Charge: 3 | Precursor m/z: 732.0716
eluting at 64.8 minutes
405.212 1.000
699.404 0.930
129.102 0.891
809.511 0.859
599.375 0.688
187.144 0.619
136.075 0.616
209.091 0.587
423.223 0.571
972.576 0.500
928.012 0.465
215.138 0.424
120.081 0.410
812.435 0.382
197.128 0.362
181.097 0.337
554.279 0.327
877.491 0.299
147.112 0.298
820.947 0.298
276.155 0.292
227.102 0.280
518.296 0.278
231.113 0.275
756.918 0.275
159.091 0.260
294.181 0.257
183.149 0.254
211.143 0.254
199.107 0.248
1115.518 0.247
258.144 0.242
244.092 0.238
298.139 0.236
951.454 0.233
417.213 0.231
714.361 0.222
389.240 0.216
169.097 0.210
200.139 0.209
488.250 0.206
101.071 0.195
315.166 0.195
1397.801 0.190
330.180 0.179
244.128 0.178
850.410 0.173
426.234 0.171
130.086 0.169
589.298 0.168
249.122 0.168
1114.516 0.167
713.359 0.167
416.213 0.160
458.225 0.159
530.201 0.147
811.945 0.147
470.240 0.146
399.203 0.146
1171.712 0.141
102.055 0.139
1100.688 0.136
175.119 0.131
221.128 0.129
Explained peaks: y1 +K (147.112), y2 +E (276.155), y3 +I (389.240), y5 +PL (599.375), y7 +PL (809.511), y8 +Y (972.576), y10 +AK (1171.712), y12 +PE (1397.801), y12^2 (699.404), y13^2 +D (756.918), y14^2 +Q (820.947), y15^2 +L (877.491), y16^2 +T (928.012), b2 +EP (227.102), y1-H2O (129.102), y1-NH3 (130.086), y2-H2O (258.144), y14-H2O^2 (811.945), y14-NH3^2 (812.435), b2-H2O (209.091), b4-H2O (423.223), a1 (102.055), a2 (199.107), internal-PI-CO (183.149), internal-IT-CO (187.144), internal-IT-H2O (197.128), internal-AK (200.139), internal-PI (211.143), internal-IT (215.138), internal-QD (244.092), internal-PEA (298.139), internal-PEAK (426.234), internal-TLQD (458.225), internal-PEAKY (589.298), Q immonium (101.071), Y immonium (136.075)
Sequence: EPITLQDPEAKYPLPLIEK (almost certain)
Formula: C102H164N22O31
Calculated monoisotopic mass: 2193.1933 Da
Precursor mass error: -0.1 ppm
Protein's organism: Homo sapiens
Precursor neutral mass: 2193.193 Da
Residues the ladder does not order: E1-P2, P8-E9, A10-K11, P13-L14, P15-L16

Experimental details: The sample analysed here came from Homo sapiens. Proteins were proteolysed with trypsin. MS2 fragmentation method: HCD.